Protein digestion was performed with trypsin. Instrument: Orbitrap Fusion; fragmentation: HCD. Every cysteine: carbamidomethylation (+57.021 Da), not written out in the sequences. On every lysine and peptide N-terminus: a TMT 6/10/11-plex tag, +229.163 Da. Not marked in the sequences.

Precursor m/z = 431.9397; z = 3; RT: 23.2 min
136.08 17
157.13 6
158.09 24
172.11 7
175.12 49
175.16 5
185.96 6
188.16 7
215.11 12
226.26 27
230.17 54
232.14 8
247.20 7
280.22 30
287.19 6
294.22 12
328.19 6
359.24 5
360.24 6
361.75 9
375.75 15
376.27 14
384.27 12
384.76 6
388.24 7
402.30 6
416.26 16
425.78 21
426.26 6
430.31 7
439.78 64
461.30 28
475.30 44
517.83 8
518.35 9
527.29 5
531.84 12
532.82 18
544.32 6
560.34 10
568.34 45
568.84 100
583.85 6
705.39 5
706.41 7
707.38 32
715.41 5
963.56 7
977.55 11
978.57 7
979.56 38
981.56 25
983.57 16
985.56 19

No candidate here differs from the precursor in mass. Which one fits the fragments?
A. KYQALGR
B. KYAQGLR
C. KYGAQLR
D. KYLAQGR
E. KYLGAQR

A (KYQALGR). Matching the b and y ions to the spectrum gives 10 for A, 6 for B, 7 for C, 7 for D and 5 for E.

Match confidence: 99%
Ions assigned:
* 175.12 = y1 +R
* 232.14 = y2 +G
* 416.26 = y4 +AL
* 544.32 = y5 +Q
* 707.38 = y6 +Y
* 294.22 = b1²⁺ +K
* 375.75 = b2²⁺ +Y
* 439.78 = b3²⁺ +Q
* 475.30 = b4²⁺ +A
* 531.84 = b5²⁺ +L
* 158.09 = y1-NH3
* 215.11 = y2-NH3
* 328.19 = y3-NH3
* 527.29 = y5-NH3
* 426.26 = precursor-NH3³⁺
* 136.08 = Imm-Y
* 230.17 = intact tag